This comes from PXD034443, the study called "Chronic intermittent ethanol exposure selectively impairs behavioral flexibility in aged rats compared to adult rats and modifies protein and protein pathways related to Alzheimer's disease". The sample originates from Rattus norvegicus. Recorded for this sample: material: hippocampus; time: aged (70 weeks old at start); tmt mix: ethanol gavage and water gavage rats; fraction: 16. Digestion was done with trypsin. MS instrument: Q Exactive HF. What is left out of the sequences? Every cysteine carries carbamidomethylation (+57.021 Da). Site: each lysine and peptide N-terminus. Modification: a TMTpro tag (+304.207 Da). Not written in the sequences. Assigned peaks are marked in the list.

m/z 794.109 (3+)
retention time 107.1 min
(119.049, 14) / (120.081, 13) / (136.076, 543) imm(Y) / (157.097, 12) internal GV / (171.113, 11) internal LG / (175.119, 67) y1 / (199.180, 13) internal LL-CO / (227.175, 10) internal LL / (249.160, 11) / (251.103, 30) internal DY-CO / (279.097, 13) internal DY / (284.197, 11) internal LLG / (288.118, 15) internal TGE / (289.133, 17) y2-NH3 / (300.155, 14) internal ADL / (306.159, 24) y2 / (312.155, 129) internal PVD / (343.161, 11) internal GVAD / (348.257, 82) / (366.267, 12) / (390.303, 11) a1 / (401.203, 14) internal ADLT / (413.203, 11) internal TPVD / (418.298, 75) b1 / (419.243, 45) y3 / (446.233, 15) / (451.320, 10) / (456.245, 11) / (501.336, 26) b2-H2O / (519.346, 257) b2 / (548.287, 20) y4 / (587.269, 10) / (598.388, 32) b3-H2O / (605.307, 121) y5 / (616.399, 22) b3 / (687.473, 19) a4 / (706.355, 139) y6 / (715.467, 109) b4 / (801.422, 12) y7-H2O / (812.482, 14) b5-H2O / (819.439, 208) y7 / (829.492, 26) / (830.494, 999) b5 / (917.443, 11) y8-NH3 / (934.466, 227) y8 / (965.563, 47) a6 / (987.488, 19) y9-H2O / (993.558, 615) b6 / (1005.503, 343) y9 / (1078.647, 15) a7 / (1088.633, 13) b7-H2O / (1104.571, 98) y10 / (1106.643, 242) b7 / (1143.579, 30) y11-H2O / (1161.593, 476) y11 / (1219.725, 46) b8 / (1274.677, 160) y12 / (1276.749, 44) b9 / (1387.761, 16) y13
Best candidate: ITPVDYLLGVADLTGELMR
Estimated probability: 99%
Molecular formula: C101[13C]7H179N23[15N]2O32S
Theoretical neutral mass: 2379.3044 Da
Share of listed intensity explained: 96%
Protein match: Translin-associated protein X (Tsnax, Q9JHB5)
Protein positions: 182-200
Observed mass: 2379.305 Da
Order taken from the database: none